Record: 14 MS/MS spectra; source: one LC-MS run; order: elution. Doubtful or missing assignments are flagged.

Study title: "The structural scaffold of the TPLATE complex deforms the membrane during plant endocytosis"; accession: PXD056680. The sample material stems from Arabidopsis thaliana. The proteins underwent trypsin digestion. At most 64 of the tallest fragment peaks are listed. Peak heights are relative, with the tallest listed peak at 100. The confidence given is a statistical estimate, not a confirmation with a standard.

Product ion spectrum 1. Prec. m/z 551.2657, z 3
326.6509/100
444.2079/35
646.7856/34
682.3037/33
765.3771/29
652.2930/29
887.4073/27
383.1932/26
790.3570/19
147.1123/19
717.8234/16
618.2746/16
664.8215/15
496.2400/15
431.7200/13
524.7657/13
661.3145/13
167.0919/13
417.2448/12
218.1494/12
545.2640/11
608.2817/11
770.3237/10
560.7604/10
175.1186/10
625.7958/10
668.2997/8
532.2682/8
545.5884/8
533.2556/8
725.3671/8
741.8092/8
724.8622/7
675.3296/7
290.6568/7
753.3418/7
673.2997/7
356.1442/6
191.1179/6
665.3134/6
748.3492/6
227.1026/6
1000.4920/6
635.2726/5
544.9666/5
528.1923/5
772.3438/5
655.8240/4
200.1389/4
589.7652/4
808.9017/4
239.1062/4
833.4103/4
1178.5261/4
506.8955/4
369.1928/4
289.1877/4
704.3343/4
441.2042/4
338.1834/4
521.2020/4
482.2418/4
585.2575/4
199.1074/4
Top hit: H[+57.0215]RWDLPEEDGAAAK (confidence 35%); alternatively [+57.0215]-HRWDLPEEDGAAAK (confidence 35%)
Marked peaks for the leading candidate: 147.1123 = y1 | 167.0919 = a1 | 199.1074 = int PE-CO | 200.1389 = y2-H2O | 218.1494 = y2 | 227.1026 = int PE | 289.1877 = y3 | 326.6509 = b4++ | 356.1442 = int PEE | 383.1932 = b5++ | 417.2448 = y5 | 431.7200 = b6++ | 444.2079 = y9++ | 496.2400 = b7++ | 528.1923 = int PEEDG | 532.2682 = y6 | 545.2640 = precursor-H2O+++ | 545.5884 = precursor-NH3+++ | 560.7604 = b8++ | 618.2746 = b9++ | 635.2726 = b4-NH3 | 646.7856 = b10++ | 652.2930 = b4 | 661.3145 = y7 | 673.2997 = b11-H2O++ | 682.3037 = b11++ | 717.8234 = b12++ | 748.3492 = b5-NH3 | 753.3418 = b13++ | 765.3771 = b5 | 772.3438 = y8-H2O | 790.3570 = y8 | 887.4073 = y9 | 1000.4920 = y10

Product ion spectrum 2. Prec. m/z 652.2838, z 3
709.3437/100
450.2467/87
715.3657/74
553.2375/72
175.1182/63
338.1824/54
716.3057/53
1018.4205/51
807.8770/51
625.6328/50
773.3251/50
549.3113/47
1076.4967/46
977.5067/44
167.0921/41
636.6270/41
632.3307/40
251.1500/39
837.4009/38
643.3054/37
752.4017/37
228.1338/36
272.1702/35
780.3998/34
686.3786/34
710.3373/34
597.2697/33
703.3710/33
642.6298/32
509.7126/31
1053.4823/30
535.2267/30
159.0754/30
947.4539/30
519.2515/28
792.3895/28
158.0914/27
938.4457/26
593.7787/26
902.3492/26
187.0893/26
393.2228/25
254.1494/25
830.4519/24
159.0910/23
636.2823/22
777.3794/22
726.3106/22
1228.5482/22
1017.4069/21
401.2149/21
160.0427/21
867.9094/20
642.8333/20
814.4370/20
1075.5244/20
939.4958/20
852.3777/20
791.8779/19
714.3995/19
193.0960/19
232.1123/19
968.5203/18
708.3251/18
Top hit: H[+57.0215]GDSVYGEDTQC[+57.0215]VGFAR (confidence 50%); alternatively [+57.0215]-HGDSVYGEDTQC[+57.0215]VGFAR (confidence 15%); alternatively HGD[+57.0215]SVYGEDTQC[+57.0215]VGFAR (confidence 5%)
Marked peaks for the leading candidate: 158.0914 = y1-NH3 | 167.0921 = a1 | 175.1182 = y1 | 393.2228 = y3 | 450.2467 = y4 | 535.2267 = b5-H2O | 549.3113 = y5 | 553.2375 = b5 | 709.3437 = y6 | 716.3057 = b6 | 773.3251 = b7 | 837.4009 = y7 | 852.3777 = y15++ | 902.3492 = b8 | 938.4457 = y8 | 1017.4069 = b9 | 1053.4823 = y9

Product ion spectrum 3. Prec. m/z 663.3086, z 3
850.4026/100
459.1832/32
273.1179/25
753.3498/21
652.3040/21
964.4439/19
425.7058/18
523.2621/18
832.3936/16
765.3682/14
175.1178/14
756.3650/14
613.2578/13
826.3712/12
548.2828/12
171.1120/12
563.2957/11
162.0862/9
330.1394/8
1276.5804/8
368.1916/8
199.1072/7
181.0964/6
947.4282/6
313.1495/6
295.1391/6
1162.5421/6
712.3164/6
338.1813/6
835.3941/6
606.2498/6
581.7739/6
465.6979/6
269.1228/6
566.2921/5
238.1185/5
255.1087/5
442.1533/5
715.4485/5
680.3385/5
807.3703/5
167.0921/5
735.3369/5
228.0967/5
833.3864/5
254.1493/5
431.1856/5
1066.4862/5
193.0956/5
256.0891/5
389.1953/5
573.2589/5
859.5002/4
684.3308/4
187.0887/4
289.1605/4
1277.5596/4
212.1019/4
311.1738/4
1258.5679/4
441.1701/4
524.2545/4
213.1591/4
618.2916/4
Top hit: [+57.0215]-SQGEPGVGGPTNPTESFNR (confidence 70%)
Marked peaks: 171.1120 = int PT-CO | 175.1178 = y1 | 181.0964 = int PT-H2O | 199.1072 = int PT | 212.1019 = int NP | 254.1493 = int PGV | 255.1087 = b2-H2O | 256.0891 = b2-NH3 | 273.1179 = b2 | 289.1605 = y2 | 295.1391 = int PTN-H2O | 313.1495 = int PTN | 330.1394 = b3 | 368.1916 = int PGVGG | 425.7058 = y7++ | 431.1856 = a4 | 441.1701 = b4-H2O | 442.1533 = b4-NH3 | 459.1832 = b4 | 523.2621 = y4 | 573.2589 = y10-NH3++ | 581.7739 = y10++ | 613.2578 = b6 | 652.3040 = y5 | 684.3308 = a7 | 712.3164 = b7 | 735.3369 = y6-H2O | 753.3498 = y6 | 756.3650 = y15-H2O++ | 765.3682 = y15++ | 826.3712 = b9 | 832.3936 = y7-H2O | 833.3864 = y7-NH3 | 850.4026 = y7 | 947.4282 = y8-NH3 | 964.4439 = y8 | 1162.5421 = y10 | 1258.5679 = y12-H2O | 1276.5804 = y12

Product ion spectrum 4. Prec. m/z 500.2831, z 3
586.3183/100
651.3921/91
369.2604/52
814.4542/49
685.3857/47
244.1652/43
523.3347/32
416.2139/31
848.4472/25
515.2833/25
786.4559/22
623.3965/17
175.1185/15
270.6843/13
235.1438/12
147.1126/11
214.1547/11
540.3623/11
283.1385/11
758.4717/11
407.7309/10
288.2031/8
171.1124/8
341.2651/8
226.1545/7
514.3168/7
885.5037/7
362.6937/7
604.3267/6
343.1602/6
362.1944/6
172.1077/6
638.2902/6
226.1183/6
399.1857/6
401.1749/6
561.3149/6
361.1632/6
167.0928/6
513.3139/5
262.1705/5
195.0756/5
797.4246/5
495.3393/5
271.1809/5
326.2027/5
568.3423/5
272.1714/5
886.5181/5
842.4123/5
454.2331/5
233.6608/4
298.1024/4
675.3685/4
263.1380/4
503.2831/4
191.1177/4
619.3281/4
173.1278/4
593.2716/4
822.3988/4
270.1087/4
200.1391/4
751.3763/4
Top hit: RIVPGQYVAVD[+57.0215]PK (confidence 75%)
Marked peaks: 147.1126 = y1 | 171.1124 = int VA | 226.1545 = y2-H2O | 233.6608 = b4++ | 235.1438 = int YV-CO | 244.1652 = y2 | 262.1705 = b5++ | 263.1380 = int YV | 270.1087 = int D[+57.0215]P | 283.1385 = int PGQ | 326.2027 = b6++ | 341.2651 = a3 | 343.1602 = int AVD[+57.0215] | 369.2604 = b3 | 399.1857 = y3-NH3 | 407.7309 = b7++ | 416.2139 = y3 | 495.3393 = a5 | 515.2833 = y4 | 523.3347 = b5 | 586.3183 = y5 | 623.3965 = a6 | 651.3921 = b6 | 685.3857 = y6 | 786.4559 = a7 | 797.4246 = b7-NH3 | 814.4542 = b7 | 848.4472 = y7

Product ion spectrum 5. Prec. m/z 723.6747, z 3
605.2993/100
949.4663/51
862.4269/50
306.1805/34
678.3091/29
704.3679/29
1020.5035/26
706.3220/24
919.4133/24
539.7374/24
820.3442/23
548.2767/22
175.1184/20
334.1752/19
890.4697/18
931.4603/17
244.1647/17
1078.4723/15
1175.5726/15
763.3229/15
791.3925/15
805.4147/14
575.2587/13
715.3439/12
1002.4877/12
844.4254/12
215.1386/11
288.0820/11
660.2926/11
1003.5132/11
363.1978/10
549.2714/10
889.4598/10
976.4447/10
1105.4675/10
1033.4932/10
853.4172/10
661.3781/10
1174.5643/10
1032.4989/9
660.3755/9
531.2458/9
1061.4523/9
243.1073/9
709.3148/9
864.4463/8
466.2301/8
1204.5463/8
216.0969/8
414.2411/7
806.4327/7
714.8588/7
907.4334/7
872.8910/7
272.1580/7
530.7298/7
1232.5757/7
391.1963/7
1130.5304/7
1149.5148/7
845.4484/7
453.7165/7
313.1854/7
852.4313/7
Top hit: [+57.0215]-IYGGTELDDGAASGTVGGQTSR (confidence 65%)
Marked peaks: 175.1184 = y1 | 216.0969 = int GGT | 243.1073 = int GGQ | 288.0820 = int DDG | 306.1805 = a2 | 334.1752 = b2 | 363.1978 = y3 | 391.1963 = b3 | 466.2301 = y10-H2O++ | 548.2767 = y5 | 549.2714 = b5 | 605.2993 = y6 | 660.2926 = b6-H2O | 678.3091 = b6 | 704.3679 = y7 | 791.3925 = b7 | 805.4147 = y8 | 844.4254 = y9-H2O | 931.4603 = y10-H2O | 949.4663 = y10 | 1002.4877 = y11-H2O | 1020.5035 = y11 | 1078.4723 = b10

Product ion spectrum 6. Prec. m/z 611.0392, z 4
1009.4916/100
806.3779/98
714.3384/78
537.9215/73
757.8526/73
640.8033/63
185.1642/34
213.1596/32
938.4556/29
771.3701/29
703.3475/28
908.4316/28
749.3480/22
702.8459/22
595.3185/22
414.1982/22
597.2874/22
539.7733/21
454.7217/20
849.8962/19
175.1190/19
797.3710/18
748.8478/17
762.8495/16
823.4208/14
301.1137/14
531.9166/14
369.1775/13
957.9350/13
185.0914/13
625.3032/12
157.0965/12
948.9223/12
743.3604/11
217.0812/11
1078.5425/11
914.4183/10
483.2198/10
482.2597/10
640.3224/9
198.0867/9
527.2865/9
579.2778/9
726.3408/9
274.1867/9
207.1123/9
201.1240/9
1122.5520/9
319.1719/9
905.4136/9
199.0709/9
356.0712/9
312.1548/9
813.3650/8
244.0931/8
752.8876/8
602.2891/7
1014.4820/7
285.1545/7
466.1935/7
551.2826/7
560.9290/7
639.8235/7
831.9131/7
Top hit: LGNELSESPSFSDGLHSSEH[+57.0215]VR (confidence 55%); alternatively LGNELSESPSFSDGLHSSE[+57.0215]HVR (confidence 15%)
Marked peaks for the leading candidate: 157.0965 = int SP-CO | 175.1190 = y1 | 185.0914 = int SP | 199.0709 = int SE-H2O | 201.1240 = int LS | 217.0812 = int SE | 244.0931 = int NE | 274.1867 = y2 | 285.1545 = b3 | 301.1137 = int GNE | 414.1982 = b4 | 454.7217 = y7++ | 527.2865 = b5 | 537.9215 = y14+++ | 539.7733 = y9++ | 597.2874 = y10++ | 640.8033 = y11++ | 714.3384 = y12++ | 726.3408 = b7-NH3 | 743.3604 = b7 | 748.8478 = y13-H2O++ | 749.3480 = y13-NH3++ | 757.8526 = y13++ | 771.3701 = y6 | 797.3710 = y14-H2O++ | 806.3779 = y14++ | 813.3650 = b8-NH3 | 849.8962 = y15++ | 905.4136 = y16-H2O++ | 908.4316 = y7 | 914.4183 = y16++ | 948.9223 = y17-H2O++ | 957.9350 = y17++ | 1014.4820 = b10 | 1078.5425 = y9

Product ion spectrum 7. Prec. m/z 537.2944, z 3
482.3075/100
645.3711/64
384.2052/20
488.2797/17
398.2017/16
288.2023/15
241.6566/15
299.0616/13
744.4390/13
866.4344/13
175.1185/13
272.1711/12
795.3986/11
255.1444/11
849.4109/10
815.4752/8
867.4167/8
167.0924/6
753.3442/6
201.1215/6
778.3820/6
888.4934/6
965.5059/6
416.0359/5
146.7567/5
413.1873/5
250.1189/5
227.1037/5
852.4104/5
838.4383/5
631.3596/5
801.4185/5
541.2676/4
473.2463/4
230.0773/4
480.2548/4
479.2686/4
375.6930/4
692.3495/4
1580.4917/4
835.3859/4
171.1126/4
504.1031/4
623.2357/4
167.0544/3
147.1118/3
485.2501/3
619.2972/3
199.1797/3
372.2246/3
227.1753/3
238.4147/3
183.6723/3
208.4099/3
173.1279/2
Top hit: ILSQQGGE[-18.0106]AVYPLPR (confidence 50%); alternatively ILS[-18.0106]QQGGEAVYPLPR (confidence 35%)
Marked peaks for the leading candidate: 171.1126 = int AV | 173.1279 = int LS-CO | 175.1185 = y1 | 199.1797 = a2 | 201.1215 = int LS | 227.1753 = b2 | 241.6566 = y4++ | 255.1444 = y2-NH3 | 272.1711 = y2 | 482.3075 = y4 | 645.3711 = y5 | 692.3495 = y13++ | 744.4390 = y6 | 795.3986 = b8 | 815.4752 = y7 | 838.4383 = a9 | 849.4109 = b9-NH3 | 866.4344 = b9 | 965.5059 = b10

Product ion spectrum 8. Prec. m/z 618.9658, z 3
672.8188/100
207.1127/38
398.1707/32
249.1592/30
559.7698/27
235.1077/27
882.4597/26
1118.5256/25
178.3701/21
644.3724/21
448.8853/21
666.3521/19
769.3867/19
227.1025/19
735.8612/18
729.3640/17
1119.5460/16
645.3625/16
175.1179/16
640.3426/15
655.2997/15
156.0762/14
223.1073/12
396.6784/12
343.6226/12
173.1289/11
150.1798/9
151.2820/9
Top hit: AYYLPETEYVH[+57.0215]WAR (confidence 30%); alternatively AYYLPETE[+57.0215]YVHWAR (confidence 5%)
Marked peaks for the leading candidate: 175.1179 = y1 | 207.1127 = a2 | 227.1025 = int PE | 235.1077 = b2 | 398.1707 = b3 | 559.7698 = y8++ | 672.8188 = y10++ | 729.3640 = y11++ | 1118.5256 = y8

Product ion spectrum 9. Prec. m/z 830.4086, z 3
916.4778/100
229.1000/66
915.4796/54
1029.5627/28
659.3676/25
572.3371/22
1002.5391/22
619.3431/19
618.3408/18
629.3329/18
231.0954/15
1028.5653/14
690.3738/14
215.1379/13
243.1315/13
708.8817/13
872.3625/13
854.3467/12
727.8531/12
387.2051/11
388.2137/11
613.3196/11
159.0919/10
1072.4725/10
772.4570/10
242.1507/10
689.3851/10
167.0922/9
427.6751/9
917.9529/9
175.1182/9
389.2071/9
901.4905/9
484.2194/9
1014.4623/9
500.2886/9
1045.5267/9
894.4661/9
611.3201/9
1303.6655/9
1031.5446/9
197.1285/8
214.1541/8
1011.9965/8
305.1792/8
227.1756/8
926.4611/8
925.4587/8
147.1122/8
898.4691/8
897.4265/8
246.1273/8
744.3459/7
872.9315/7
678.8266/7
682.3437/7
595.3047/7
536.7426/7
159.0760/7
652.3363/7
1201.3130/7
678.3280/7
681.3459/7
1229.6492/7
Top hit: [+57.0215]-HC[+57.0215]ESLSTLSSTNLTEISPGLSAK (confidence 25%); alternatively H[+57.0215]C[+57.0215]ESLSTLSSTNLTEISPGLSAK (confidence 10%)
Marked peaks for the leading candidate: 147.1122 = y1 | 167.0922 = a1 | 305.1792 = y3 | 427.6751 = b7-H2O++ | 484.2194 = b8-H2O++ | 536.7426 = b9++ | 572.3371 = y6 | 659.3676 = y7 | 744.3459 = b13++ | 772.4570 = y8 | 854.3467 = b7-H2O | 872.3625 = b7 | 894.4661 = y18-H2O++ | 901.4905 = y9 | 1002.5391 = y10 | 1072.4725 = b9 | 1229.6492 = y12

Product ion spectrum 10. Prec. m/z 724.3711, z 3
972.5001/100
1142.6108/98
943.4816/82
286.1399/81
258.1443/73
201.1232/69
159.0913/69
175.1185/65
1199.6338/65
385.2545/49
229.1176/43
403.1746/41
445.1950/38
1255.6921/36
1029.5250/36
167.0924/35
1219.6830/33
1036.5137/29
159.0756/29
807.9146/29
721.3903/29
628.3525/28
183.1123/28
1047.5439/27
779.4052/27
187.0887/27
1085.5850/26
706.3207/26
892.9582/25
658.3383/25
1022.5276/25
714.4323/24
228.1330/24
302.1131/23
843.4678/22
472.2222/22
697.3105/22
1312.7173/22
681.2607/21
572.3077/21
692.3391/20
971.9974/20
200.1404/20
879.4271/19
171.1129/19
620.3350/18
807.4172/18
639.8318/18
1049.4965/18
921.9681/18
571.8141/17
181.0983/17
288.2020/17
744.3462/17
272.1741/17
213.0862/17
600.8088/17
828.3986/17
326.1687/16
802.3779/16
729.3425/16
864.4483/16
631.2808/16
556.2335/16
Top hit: VE[+57.0215]TDIDWLGIEESNKPIR (confidence 40%); alternatively VETDID[+57.0215]WLGIEESNKPIR (confidence 25%); alternatively [+57.0215]-VETDIDWLGIEESNKPIR (confidence 10%)
Marked peaks for the leading candidate: 159.0913 = Imm-W | 171.1129 = int LG | 175.1185 = y1 | 201.1232 = int DI-CO | 229.1176 = int DI | 258.1443 = a2 | 286.1399 = b2 | 288.2020 = y2 | 302.1131 = int DW | 385.2545 = y3 | 571.8141 = y10++ | 628.3525 = y11++ | 721.3903 = y12++ | 843.4678 = y7 | 892.9582 = y15++ | 943.4816 = y16++ | 972.5001 = y8 | 1036.5137 = y17++ | 1085.5850 = y9 | 1142.6108 = y10 | 1255.6921 = y11

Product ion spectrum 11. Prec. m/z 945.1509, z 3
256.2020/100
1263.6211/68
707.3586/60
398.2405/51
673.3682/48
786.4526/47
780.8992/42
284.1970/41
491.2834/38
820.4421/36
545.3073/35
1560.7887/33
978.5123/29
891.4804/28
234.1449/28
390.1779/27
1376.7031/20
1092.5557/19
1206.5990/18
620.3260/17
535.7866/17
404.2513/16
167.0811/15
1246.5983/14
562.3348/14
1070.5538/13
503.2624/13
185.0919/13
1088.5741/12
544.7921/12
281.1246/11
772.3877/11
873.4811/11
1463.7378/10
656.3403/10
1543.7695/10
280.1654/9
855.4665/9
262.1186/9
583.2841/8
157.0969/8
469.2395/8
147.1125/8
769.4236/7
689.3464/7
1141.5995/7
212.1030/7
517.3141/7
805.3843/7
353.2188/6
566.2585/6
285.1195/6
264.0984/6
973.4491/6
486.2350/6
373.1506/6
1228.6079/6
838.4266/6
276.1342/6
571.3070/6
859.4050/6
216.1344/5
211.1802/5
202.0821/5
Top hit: [+57.0215]-LLNFQLSNTANPSLGNNSALSESGLSK (confidence 70%)
Marked peaks: 147.1125 = y1 | 157.0969 = int PS-CO | 167.0811 = int PS-H2O | 185.0919 = int PS | 202.0821 = int SN | 212.1030 = int NP | 216.1344 = y2-H2O | 234.1449 = y2 | 256.2020 = a2 | 262.1186 = int NF | 276.1342 = int FQ | 284.1970 = b2 | 373.1506 = int GNNS | 390.1779 = int NFQ | 398.2405 = b3 | 404.2513 = y4 | 469.2395 = int PSLGN | 491.2834 = y5 | 503.2624 = int LNFQ | 517.3141 = a4 | 545.3073 = b4 | 583.2841 = int PSLGNN | 620.3260 = y6 | 656.3403 = b5-NH3 | 673.3682 = b5 | 689.3464 = y7-H2O | 707.3586 = y7 | 769.4236 = b6-NH3 | 772.3877 = y16-NH3++ | 780.8992 = y16++ | 786.4526 = b6 | 820.4421 = y8 | 855.4665 = b7-H2O | 873.4811 = b7 | 891.4804 = y9 | 978.5123 = y10 | 1088.5741 = b9 | 1092.5557 = y11 | 1141.5995 = b10-H2O | 1206.5990 = y12 | 1246.5983 = y13-NH3 | 1263.6211 = y13 | 1376.7031 = y14 | 1463.7378 = y15 | 1543.7695 = y16-NH3 | 1560.7887 = y16

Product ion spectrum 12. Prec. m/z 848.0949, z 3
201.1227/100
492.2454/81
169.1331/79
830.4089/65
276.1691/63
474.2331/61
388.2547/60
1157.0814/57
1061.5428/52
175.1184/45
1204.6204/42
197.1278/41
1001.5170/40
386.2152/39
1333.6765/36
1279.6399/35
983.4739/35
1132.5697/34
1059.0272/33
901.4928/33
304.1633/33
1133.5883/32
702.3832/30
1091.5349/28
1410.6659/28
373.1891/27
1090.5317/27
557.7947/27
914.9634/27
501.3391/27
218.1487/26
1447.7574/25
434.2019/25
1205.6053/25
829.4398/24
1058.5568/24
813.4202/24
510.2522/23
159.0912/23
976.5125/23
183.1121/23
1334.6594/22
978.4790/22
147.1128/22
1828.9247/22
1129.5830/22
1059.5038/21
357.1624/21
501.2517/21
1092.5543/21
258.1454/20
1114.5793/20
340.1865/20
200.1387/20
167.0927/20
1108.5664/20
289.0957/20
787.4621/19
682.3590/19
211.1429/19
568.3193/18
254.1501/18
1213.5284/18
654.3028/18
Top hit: [+57.0215]-VFSTPIESTLMFAC[+57.0215]NGTQIGLAK (confidence 70%)
Marked peaks: 147.1128 = y1 | 200.1387 = y2-H2O | 201.1227 = y2-NH3 | 218.1487 = y2 | 276.1691 = a2 | 304.1633 = b2 | 340.1865 = int PIE | 373.1891 = b3-H2O | 388.2547 = y4 | 474.2331 = b4-H2O | 492.2454 = b4 | 501.3391 = y5 | 557.7947 = y11-H2O++ | 702.3832 = b6 | 787.4621 = y8 | 813.4202 = b7-H2O | 901.4928 = y9 | 1061.5428 = y10 | 1114.5793 = b10-H2O | 1132.5697 = b10 | 1279.6399 = y12 | 1410.6659 = y13

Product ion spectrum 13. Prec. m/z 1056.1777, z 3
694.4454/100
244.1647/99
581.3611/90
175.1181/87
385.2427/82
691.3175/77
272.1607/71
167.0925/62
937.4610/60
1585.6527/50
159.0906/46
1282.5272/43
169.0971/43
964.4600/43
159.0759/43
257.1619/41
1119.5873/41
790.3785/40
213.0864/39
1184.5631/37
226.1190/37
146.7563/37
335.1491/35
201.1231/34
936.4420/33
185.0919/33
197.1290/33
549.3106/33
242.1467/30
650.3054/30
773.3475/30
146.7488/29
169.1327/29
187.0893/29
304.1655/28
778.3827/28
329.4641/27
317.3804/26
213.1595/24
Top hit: [+57.0215]-TLLITILAASSDPDLSDTDDDFVENIC[+57.0215]R (confidence 35%)
Marked peaks: 159.0759 = b1 | 175.1181 = y1 | 185.0919 = int DP-CO | 201.1231 = int LS | 213.0864 = int DP | 244.1647 = a2 | 272.1607 = b2 | 335.1491 = y2 | 385.2427 = b3 | 581.3611 = b5-H2O | 691.3175 = y5 | 694.4454 = b6-H2O | 773.3475 = y6-NH3 | 790.3785 = y6 | 937.4610 = y7 | 1282.5272 = y10 | 1585.6527 = y13

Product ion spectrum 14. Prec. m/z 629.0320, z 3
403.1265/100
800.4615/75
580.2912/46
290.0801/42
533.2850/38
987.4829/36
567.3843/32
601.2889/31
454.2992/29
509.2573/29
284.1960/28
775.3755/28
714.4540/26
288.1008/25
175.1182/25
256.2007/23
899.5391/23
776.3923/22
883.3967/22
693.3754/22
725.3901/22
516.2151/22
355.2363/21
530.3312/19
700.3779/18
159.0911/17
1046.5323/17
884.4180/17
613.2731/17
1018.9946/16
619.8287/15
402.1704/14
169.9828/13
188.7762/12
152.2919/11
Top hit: [+57.0215]-ILAVLFANSVGNVLIER (confidence 35%)
Marked peaks: 175.1182 = y1 | 256.2007 = a2 | 284.1960 = b2 | 355.2363 = b3 | 454.2992 = b4 | 530.3312 = y4 | 567.3843 = b5 | 714.4540 = b6 | 800.4615 = y7 | 899.5391 = b8